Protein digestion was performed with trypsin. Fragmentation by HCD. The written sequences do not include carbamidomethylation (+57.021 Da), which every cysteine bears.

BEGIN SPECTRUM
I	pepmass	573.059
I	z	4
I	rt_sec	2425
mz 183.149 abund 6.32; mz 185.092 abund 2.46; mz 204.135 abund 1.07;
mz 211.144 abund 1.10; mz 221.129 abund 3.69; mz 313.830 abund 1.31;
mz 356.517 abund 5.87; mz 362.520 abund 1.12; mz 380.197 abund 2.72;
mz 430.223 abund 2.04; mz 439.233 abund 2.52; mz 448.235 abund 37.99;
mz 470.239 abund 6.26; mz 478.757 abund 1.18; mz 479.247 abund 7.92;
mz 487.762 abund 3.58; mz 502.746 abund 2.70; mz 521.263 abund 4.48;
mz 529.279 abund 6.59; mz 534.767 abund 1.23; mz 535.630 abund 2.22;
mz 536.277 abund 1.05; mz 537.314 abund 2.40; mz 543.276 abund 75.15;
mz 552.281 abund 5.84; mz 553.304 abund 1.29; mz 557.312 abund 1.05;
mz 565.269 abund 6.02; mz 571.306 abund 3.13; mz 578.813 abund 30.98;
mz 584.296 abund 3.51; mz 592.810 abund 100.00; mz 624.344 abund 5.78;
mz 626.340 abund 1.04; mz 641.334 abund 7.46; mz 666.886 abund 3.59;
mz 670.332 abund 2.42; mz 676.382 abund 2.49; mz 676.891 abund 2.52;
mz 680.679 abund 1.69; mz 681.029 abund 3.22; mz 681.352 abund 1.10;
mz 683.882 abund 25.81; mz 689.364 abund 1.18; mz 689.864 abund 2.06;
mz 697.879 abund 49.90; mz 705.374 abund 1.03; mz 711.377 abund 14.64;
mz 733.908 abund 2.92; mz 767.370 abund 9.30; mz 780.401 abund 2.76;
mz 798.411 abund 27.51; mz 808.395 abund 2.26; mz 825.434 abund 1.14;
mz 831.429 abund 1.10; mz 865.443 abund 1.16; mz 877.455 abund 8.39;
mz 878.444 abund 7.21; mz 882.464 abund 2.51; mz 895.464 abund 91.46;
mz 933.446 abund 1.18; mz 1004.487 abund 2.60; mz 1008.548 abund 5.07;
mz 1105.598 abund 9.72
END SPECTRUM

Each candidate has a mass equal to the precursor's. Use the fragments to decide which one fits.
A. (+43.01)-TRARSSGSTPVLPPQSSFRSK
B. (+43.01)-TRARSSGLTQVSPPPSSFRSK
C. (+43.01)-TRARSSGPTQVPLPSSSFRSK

Result: C, (+43.01)-TRARSSGPTQVPLPSSSFRSK. In terms of matched b and y ions, the counts are 4 for A, 4 for B and 16 for C.

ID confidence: 99%
Fragment matches:
mz,ion
592.81,b11++
895.46,y8+
543.28,b10++
697.88,b13++
448.24,y8++
798.41,y7+
711.38,y6+
1105.60,y10+
877.46,y8-H2O+
479.25,b9++
641.33,b12++
878.44,y8-NH3+
183.15,internal-PL-CO
470.24,b9-H2O++
624.34,y5+
1008.55,y9+
584.30,b11-NH3++
780.40,y7-H2O+
380.20,b7++
439.23,y8-H2O++
185.09,internal-PS
537.31,y4+
553.30,y10++
534.77,b10-NH3++
689.36,b13-NH3++
362.52,b10+++
211.14,internal-PL